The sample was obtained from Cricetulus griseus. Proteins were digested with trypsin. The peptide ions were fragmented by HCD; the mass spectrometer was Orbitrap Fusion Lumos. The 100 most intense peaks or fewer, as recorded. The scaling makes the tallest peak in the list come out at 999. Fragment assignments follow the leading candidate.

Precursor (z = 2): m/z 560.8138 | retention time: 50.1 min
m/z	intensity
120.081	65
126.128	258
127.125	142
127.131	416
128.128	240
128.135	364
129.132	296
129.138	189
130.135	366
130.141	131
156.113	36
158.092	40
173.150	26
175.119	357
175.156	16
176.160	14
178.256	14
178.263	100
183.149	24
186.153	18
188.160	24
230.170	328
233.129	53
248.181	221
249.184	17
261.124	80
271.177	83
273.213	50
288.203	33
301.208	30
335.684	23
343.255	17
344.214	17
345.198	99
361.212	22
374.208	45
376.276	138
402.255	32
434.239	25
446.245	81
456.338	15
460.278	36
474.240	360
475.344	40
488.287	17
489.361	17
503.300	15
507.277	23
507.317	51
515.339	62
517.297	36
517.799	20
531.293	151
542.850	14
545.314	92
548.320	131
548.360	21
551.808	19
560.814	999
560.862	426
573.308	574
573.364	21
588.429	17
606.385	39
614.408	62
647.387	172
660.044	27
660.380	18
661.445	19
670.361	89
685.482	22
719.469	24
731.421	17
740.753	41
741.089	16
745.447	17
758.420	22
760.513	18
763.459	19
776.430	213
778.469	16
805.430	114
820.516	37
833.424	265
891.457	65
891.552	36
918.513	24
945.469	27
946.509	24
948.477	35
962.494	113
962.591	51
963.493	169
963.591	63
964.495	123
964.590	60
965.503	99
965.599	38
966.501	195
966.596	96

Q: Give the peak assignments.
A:
y1 +R 175.119
y2 +L 288.203
y4 +PY 548.320
y5 +V 647.387
y6 +E 776.430
b1 +[+229.1629]-D 345.198
b2 +E 474.240
b3 +V 573.308
b4 +P 670.361
b5 +Y 833.424
b6 +L 946.509
y1-NH3 158.092
y2-NH3 271.177
y3-NH3 434.239
y4-NH3 531.293
y6-H2O 758.420
a2 446.245
a3 545.314
a5 805.430
a6 918.513
prec-H2O++ 551.808
prec++ 560.814
internal PY-CO 233.129
internal PY 261.124
internal PYL 374.208
whole tag 230.170
reporter ion 126.128
reporter ion 127.125
reporter ion 127.131
reporter ion 128.128
reporter ion 128.135
reporter ion 129.132
reporter ion 129.138
reporter ion 130.135
reporter ion 130.141

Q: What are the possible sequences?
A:
* [+229.1629]-DEVPYLR (0.99)

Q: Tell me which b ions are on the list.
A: b1, b2, b3, b4, b5 and b6.